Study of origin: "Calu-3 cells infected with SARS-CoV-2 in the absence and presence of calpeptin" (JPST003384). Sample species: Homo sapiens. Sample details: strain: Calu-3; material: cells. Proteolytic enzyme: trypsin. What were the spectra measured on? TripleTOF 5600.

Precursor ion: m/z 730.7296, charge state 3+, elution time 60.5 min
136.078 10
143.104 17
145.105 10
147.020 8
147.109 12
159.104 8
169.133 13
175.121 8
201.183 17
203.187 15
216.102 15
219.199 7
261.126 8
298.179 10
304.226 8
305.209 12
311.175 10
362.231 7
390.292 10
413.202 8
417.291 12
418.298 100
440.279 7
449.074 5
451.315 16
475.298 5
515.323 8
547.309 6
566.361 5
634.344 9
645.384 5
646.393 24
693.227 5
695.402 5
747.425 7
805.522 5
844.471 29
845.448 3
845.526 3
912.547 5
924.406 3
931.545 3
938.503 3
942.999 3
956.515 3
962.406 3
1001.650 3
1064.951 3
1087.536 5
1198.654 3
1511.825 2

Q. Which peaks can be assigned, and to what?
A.
y1	175.121
int. PLS	298.179
int. PVN	311.175
b1	418.298
y4	547.309
y5	634.344
b3	646.393
y6	747.425
y7	844.471
y9	1087.536

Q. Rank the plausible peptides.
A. [iTRAQ8plex]-IPMPVNFNEPLSMLQR
Confidence: 99%

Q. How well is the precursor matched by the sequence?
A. Theory gives m/z 730.7287; the error is then +1.2 ppm.

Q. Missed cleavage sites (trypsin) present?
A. Missed sites: 0.